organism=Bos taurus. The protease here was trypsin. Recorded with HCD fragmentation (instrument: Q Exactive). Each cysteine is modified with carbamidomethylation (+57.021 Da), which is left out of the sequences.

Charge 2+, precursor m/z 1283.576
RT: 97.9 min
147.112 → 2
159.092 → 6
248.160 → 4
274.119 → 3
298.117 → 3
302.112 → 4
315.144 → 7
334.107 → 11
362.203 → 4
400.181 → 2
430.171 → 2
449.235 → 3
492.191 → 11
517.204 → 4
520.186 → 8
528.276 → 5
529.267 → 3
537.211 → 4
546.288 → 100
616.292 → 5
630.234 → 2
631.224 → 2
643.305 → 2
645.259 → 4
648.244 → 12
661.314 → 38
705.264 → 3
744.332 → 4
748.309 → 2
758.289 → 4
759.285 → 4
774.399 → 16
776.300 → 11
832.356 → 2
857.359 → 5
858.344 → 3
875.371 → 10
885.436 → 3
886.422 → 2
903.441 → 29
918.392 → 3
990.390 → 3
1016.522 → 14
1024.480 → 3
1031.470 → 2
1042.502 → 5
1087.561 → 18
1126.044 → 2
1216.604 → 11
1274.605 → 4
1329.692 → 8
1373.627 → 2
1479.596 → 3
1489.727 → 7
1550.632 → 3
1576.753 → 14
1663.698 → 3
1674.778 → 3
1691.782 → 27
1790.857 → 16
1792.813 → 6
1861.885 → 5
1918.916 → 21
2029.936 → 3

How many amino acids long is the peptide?
Residue count: 23.

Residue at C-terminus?
Residue: lysine (K).

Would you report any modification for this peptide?
No, none.

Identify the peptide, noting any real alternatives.
MSDWQGAVDSCLEALEIDPSNTK, probability 99%

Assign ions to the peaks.
147.11 -> y1; 159.09 -> imm. W; 248.16 -> y2; 274.12 -> internal CL; 302.11 -> internal DW; 315.14 -> internal WQ; 334.11 -> b3; 362.20 -> y3; 400.18 -> internal PSNT; 430.17 -> internal DWQ; 449.24 -> y4; 492.19 -> a4; 517.20 -> internal SDWQ; 520.19 -> b4; 528.28 -> y5-H2O; 529.27 -> y5-NH3; 546.29 -> y5; 630.23 -> b5-H2O; 643.31 -> y6-H2O; 648.24 -> b5; 661.31 -> y6; 705.26 -> b6; 748.31 -> a7; 758.29 -> b7-H2O; 774.40 -> y7; 776.30 -> b7; 857.36 -> b8-H2O; 858.34 -> b8-NH3; 875.37 -> b8; 885.44 -> y8-H2O; 886.42 -> y8-NH3; 903.44 -> y8; 990.39 -> b9; 1016.52 -> y9; 1087.56 -> y10; 1216.60 -> y11; 1329.69 -> y12; 1479.60 -> b13; 1489.73 -> y13; 1550.63 -> b14; 1576.75 -> y14; 1663.70 -> b15; 1691.78 -> y15; 1790.86 -> y16; 1861.89 -> y17; 1918.92 -> y18; 2029.94 -> y19-NH3

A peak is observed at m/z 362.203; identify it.
Identity of m/z 362.203: y3 - the last 3 residues (NTK), charge 1+.

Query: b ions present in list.
b3, b4, b5, b6, b7, b8, b9, b13, b14 and b15.

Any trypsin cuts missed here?
It has none.

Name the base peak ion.
m/z 546.288 = y5; the last 5 residues (PSNTK), charge 1+.